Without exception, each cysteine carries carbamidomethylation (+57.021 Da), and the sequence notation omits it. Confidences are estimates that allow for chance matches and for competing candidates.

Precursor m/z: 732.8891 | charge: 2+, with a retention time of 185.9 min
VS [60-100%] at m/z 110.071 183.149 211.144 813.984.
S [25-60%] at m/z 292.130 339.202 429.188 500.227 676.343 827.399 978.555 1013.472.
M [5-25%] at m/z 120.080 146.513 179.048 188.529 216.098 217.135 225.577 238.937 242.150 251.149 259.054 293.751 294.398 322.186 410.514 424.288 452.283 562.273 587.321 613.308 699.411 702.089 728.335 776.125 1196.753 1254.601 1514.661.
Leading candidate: LPLQWVDIAHLC - 99%
Elemental formula: C68H105N17O17S | Calculated mass: 1463.7595 Da | Precursor mass error: +2.8 ppm | Taxon: Homo sapiens | Order not shown by the fragments: L3-Q4
Fragment ions:
- 110.071: imm. H
- 179.048: y1
- 183.149: a2
- 211.144: b2
- 242.150: LQ internal
- 251.149: HL internal
- 292.130: y2
- 322.186: IAH internal
- 339.202: PLQ internal
- 424.288: a4
- 429.188: y3
- 452.283: b4
- 500.227: y4
- 562.273: y9-H2O++
- 587.321: b10++
- 613.308: y5
- 676.343: y11++
- 728.335: y6
- 827.399: y7
- 1013.472: y8

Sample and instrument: Origin (species): Homo sapiens. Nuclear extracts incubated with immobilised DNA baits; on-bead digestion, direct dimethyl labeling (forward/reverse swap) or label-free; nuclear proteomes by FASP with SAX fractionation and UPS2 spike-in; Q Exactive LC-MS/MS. Sample details: strain: K562; treatment: none (nuclear proteome); extract: nuclear extract, FASP digest; method: label-free, SAX fractionation; fraction: SAX pH 4. Dissociation method: HCD.